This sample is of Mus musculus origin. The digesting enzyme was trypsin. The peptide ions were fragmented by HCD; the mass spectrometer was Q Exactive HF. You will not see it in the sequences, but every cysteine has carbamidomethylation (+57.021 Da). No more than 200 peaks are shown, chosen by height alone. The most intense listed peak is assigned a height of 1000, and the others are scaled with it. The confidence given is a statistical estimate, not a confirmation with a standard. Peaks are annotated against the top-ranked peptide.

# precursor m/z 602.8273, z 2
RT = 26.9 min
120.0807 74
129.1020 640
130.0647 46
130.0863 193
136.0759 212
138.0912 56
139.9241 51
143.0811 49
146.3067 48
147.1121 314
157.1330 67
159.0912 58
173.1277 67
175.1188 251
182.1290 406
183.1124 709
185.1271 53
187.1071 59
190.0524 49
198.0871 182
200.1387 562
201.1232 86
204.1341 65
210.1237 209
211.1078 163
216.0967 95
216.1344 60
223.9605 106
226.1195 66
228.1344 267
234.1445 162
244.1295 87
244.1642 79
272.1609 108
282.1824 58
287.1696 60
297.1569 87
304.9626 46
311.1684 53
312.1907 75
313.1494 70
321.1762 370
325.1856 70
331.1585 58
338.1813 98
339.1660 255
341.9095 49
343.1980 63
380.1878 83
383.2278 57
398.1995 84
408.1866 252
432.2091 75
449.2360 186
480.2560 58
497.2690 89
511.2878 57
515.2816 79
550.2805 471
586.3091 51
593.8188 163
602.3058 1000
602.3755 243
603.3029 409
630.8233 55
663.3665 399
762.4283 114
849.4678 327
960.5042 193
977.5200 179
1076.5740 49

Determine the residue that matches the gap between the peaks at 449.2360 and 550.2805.
The spacing of 101.0445 matches threonine (T), whose residue mass is 101.0477.

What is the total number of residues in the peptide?
Length: 11 residues.

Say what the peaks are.
147.11: y1 +K
234.14: y2 +S
321.18: y3 +S
449.24: y4 +Q
550.28: y5 +T
663.37: y6 +L
762.43: y7 +V
849.47: y8 +S
977.52: y9 +Q
228.13: b2 +QV
129.10: y1-H2O
130.09: y1-NH3
216.13: y2-H2O
432.21: y4-NH3
960.50: y9-NH3
480.26: y9-H2O 2+
210.12: b2-H2O
211.11: b2-NH3
338.18: b3-H2O
339.17: b3-NH3
200.14: a2
593.82: parent-H2O 2+
187.11: int. SV
198.09: int. QS-H2O
216.10: int. QS
325.19: int. LTQ-H2O
343.20: int. LTQ

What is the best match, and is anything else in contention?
{"QVQSVLTQSSK": "almost certain, 99%"}

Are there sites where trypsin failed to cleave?
No, none.

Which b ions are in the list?
b2.

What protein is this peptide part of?
Dynein axonemal assembly factor 9 (Dnaaf9, Q7TT23), residues 34 to 44.